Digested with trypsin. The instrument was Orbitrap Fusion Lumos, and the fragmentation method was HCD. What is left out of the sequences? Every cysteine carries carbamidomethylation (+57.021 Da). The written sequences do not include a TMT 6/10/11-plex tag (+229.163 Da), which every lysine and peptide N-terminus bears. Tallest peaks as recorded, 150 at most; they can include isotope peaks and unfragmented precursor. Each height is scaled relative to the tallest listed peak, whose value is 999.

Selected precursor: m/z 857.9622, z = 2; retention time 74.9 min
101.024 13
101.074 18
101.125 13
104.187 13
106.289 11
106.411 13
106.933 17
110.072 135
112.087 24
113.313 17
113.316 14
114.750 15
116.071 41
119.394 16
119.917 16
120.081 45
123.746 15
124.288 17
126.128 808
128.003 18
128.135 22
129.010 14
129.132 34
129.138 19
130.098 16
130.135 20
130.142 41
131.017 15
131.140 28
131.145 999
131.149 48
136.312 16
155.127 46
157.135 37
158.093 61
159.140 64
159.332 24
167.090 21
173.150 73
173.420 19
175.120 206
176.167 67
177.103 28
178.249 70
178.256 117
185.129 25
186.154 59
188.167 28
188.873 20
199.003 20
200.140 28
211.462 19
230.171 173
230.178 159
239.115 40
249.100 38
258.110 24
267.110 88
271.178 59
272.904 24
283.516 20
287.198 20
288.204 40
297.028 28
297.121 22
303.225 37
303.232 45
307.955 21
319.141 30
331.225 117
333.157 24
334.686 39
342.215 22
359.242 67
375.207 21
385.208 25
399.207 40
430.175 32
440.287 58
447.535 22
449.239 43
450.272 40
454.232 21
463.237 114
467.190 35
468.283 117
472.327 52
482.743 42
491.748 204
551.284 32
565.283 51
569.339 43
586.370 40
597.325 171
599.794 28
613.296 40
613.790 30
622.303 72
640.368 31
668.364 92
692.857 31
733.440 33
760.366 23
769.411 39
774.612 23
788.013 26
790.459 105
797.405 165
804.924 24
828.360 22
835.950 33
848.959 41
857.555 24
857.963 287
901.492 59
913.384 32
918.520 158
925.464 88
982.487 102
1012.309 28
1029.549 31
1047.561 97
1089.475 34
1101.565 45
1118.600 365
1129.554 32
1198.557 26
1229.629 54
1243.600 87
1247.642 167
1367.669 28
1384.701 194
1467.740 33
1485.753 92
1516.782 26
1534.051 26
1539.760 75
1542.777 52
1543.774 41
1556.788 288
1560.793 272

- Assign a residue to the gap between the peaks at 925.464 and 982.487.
  Between the peaks lies a gap of 57.023, matching glycine (G), for which the residue mass is 57.021.

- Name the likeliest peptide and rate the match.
  THEAEQGFNLALR - high

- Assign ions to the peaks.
  175.120 = y1, 288.204 = y2, 359.242 = y3, 472.327 = y4, 586.370 = y5, 733.440 = y6, 790.459 = y7, 918.520 = y8, 1047.561 = y9, 1118.600 = y10, 1247.642 = y11, 1384.701 = y12, 692.857 = y12(2+), 468.283 = b2, 597.325 = b3, 668.364 = b4, 797.405 = b5, 925.464 = b6, 463.237 = b6(2+), 982.487 = b7, 491.748 = b7(2+), 1129.554 = b8, 565.283 = b8(2+), 1243.600 = b9, 622.303 = b9(2+), 158.093 = y1-NH3, 271.178 = y2-NH3, 342.215 = y3-NH3, 569.339 = y5-NH3, 901.492 = y8-NH3, 1029.549 = y9-H2O, 1101.565 = y10-NH3, 1229.629 = y11-H2O, 1367.669 = y12-NH3, 450.272 = b2-H2O, 454.232 = b6-H2O(2+), 482.743 = b7-H2O(2+), 613.296 = b9-H2O(2+), 613.790 = b9-NH3(2+), 303.225 = a1, 440.287 = a2, 640.368 = a4, 769.411 = a5, 848.959 = p-H2O(2+), 857.963 = p(2+), 157.135 = LA-CO internal, 185.129 = LA internal, 239.115 = HE-CO internal, 249.100 = HE-H2O internal, 258.110 = EQ internal, 267.110 = HE internal, 319.141 = GFN internal, 333.157 = QGF internal, 375.207 = FNL internal, 467.190 = HEAE internal, 110.072 = immonium H, 112.087 = immonium R-NH3, 120.081 = immonium F, 230.171 = intact tag, 126.128 = tag reporter, 128.135 = tag reporter, 129.132 = tag reporter, 129.138 = tag reporter, 130.135 = tag reporter, 130.142 = tag reporter, 131.140 = tag reporter, 131.145 = tag reporter, 131.149 = tag reporter

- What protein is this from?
  Reductive dehalogenase (Dhaf_0713, B8FVZ1), residues 100 to 112.

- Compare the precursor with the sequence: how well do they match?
  Against the calculated m/z of 857.9573, the error is +5.7 ppm.

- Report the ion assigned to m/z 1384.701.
  m/z 1384.701: y12, the last 12 residues (HEAEQGFNLALR), charge 1+.

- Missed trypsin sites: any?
  Count: 0.